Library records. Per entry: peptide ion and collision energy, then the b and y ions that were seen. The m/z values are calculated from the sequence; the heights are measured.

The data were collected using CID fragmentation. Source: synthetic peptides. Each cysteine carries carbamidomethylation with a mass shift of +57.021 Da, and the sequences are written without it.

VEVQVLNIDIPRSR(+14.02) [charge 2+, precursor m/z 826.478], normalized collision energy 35
276.167	1	y2
328.187	3	b3
456.245	7	b4
492.783	2	y8(2+)
529.320	8	y4
549.325	3	y9(2+)
555.314	7	b5
598.859	1	y10(2+)
642.405	100	y5
662.888	3	y11(2+)
668.398	7	b6
712.423	27	y12(2+)
757.432	5	y6
776.944	1	y13(2+)
782.441	16	b7
870.516	1	y7
895.525	15	b8
984.559	3	y8
1010.552	19	b9
1097.643	3	y9
1123.636	2	b10
1463.822	5	b13

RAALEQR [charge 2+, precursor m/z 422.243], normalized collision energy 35
175.119	17	y1
228.146	3	b2
271.158	3	b5(2+)
273.156	3	y4(2+)
299.183	3	b3
303.178	77	y2
308.674	3	y5(2+)
335.188	3	b6(2+)
344.193	100	y6(2+)
412.267	45	b4
432.220	1	y3
541.309	83	b5
545.304	3	y4
616.341	6	y5
669.368	19	b6
687.378	12	y6

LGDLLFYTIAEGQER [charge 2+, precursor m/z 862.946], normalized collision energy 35
286.140	5	b3
304.162	4	y2
399.224	7	b4
432.220	8	y3
489.242	62	y4
512.308	19	b5
618.284	60	y5
659.376	26	b6
689.321	96	y6
777.894	3	y13(2+)
802.405	38	y7
822.440	34	b7
903.453	70	y8
923.487	19	b8
1036.571	29	b9
1066.516	88	y9
1107.609	23	b10
1213.585	100	y10
1236.651	30	b11
1293.672	6	b12
1326.669	18	y11
1421.731	7	b13
1550.774	4	b14

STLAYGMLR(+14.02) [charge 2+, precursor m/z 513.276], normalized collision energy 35
189.135	14	y1
302.219	27	y2
373.208	49	b4
419.236	37	y7(2+)
433.259	10	y3
490.281	100	y4
536.271	38	b5
593.293	7	b6
653.344	97	y5
724.381	61	y6
837.465	42	y7

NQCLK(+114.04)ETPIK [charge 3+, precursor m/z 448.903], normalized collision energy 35
147.113	9	y1
179.128	2	y3(2+)
229.652	3	y4(2+)
243.109	29	b2
260.197	3	y2
294.174	3	y5(2+)
357.250	47	y3
379.684	27	b5(2+)
403.139	15	b3
415.243	100	y6(2+)
458.297	29	y4
471.785	18	y7(2+)
494.729	11	b7(2+)
516.224	34	b4
543.256	28	b8(2+)
551.800	75	y8(2+)
587.340	78	y5
599.798	15	b9(2+)
615.829	52	y9(2+)
758.361	1	b5
829.478	2	y6
887.404	1	b6

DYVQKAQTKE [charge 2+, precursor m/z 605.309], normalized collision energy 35
276.155	5	y2
279.098	40	b2
317.663	1	b5(2+)
377.203	11	y3
378.166	20	b3
416.730	3	y7(2+)
466.264	23	y8(2+)
467.735	7	b8(2+)
505.262	13	y4
506.225	13	b4
531.783	11	b9(2+)
547.796	100	y9(2+)
576.299	23	y5
634.320	8	b5
704.394	35	y6
705.357	24	b6
832.452	21	y7
833.415	27	b7
931.521	17	y8
934.463	25	b8
1062.558	4	b9

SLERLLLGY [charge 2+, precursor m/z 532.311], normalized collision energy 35
182.081	19	y1
201.123	4	b2
239.103	49	y2
352.187	33	y3
413.263	4	b7(2+)
432.253	3	y7(2+)
441.774	7	b8(2+)
465.271	5	y4
486.267	4	b4
578.355	3	y5
599.351	7	b5
712.435	60	b6
734.456	4	y6
825.519	100	b7
863.499	16	y7
882.541	23	b8

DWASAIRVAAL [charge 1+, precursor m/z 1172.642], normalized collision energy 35
713.467	1	y7
800.499	6	y8
871.536	3	y9
899.473	1	b8
970.510	1	b9
1041.548	6	b10
1057.615	100	y10

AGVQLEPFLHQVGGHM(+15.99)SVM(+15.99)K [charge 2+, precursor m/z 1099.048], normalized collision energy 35
469.277	2	b5
480.249	5	y4
553.260	3	y10(2+)
598.320	11	b6
610.825	2	b11(2+)
621.790	2	y11(2+)
627.284	6	y5
660.359	2	b12(2+)
678.332	2	y12(2+)
688.870	3	b13(2+)
695.372	3	b7
751.866	3	y13(2+)
764.343	2	y6
785.910	7	b15(2+)
800.392	7	y14(2+)
821.364	5	y7
842.441	6	b8
864.913	2	y15(2+)
878.386	16	y8
902.944	6	b17(2+)
921.456	15	y16(2+)
952.478	19	b18(2+)
955.525	18	b9
977.454	8	y9
985.485	12	y17(2+)
1025.995	17	b19(2+)
1035.019	100	y18(2+)
1063.530	13	y19(2+)
1092.584	2	b10
1220.642	8	b11
1242.572	16	y11
1319.711	27	b12
1355.656	6	y12
1376.732	6	b13
1433.754	3	b14
1570.812	11	b15
1599.777	45	y14
1717.848	5	b16
1728.820	3	y15
1804.880	2	b17
1903.948	2	b18

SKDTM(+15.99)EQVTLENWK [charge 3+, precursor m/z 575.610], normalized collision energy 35
216.134	15	b2
288.642	2	y4(2+)
331.161	5	b3
333.192	8	y2
345.184	7	y5(2+)
354.647	5	b6(2+)
395.708	27	y6(2+)
418.676	22	b7(2+)
432.209	6	b4
445.243	22	y7(2+)
447.235	24	y3
468.211	52	b8(2+)
509.272	19	y8(2+)
518.734	38	b9(2+)
576.278	1	y4
579.244	2	b5
639.798	9	b11(2+)
647.311	3	y10(2+)
689.362	44	y5
696.819	6	b12(2+)
697.835	6	y11(2+)
708.287	9	b6
755.348	17	y12(2+)
789.859	10	b13(2+)
790.409	100	y6
819.396	3	y13(2+)
836.345	17	b7
889.478	24	y7
935.414	21	b8
1017.536	2	y8
1036.462	5	b9

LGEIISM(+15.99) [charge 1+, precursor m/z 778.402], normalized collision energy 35
253.085	12	y2
300.155	37	b3
366.169	37	y3
413.239	78	b4
479.253	14	y4
526.324	98	b5
608.296	4	y5
613.356	100	b6
665.317	2	y6

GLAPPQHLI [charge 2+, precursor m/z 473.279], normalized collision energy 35
171.113	14	b2
242.150	26	b3
245.186	1	y2
339.203	3	b4
352.708	100	y6(2+)
382.245	2	y3
388.227	60	y7(2+)
407.732	6	b8(2+)
444.769	2	y8(2+)
564.314	3	b6
607.356	5	y5
701.373	1	b7
704.409	72	y6
775.446	8	y7
814.457	4	b8

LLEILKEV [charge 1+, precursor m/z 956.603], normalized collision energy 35
356.218	15	b3
375.224	7	y3
469.302	34	b4
488.308	7	y4
582.386	27	b5
601.392	6	y5
710.481	10	b6
730.435	5	y6
839.524	100	b7
843.519	1	y7